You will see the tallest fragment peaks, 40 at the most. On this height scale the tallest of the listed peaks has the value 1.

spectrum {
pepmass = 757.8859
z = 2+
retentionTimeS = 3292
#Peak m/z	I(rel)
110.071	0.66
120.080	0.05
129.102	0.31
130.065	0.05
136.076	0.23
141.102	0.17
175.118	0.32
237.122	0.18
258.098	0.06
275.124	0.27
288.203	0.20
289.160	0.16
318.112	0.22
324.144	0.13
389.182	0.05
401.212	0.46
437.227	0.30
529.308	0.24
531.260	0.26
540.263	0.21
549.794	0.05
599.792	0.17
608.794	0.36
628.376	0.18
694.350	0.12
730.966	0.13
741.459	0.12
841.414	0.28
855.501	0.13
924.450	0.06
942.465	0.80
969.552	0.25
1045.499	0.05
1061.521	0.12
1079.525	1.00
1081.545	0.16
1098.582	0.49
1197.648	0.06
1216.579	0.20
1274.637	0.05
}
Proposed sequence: ADMVENNLVKPER
Confidence: confident
Chemical formula: C63H107N19O22S
Calculated monoisotopic mass: 1513.7559 Da
Cleavages seen: 9 of 12
Protein: Dynamin-like GTPase OPA1, mitochondrial (MEDL_40727, A0A8S3TBF0)
Protein positions: 221-233
Species: Mytilus edulis
Neutral mass: 1513.757 Da
Order not shown by the fragments: A1-M3, P11-E12
Interpreted peaks:
- y9, 1098.582
- y3, 401.212
- y1, 175.118
- y8, 969.552
- y4, 529.308
- b3, 318.112
- y5, 628.376
- y7, 855.501
- y6, 741.459
- y10, 1197.648
- y9^2+, 549.794

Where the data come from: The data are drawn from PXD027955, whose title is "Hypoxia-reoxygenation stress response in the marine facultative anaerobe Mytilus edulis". Sample organism: Mytilus edulis. Experimental condition: material: digestive gland mitochondria; extract: phosphoprotein enrichment; treatment: normoxic control. The enzyme used for digestion was trypsin. MS/MS acquired on Q Exactive.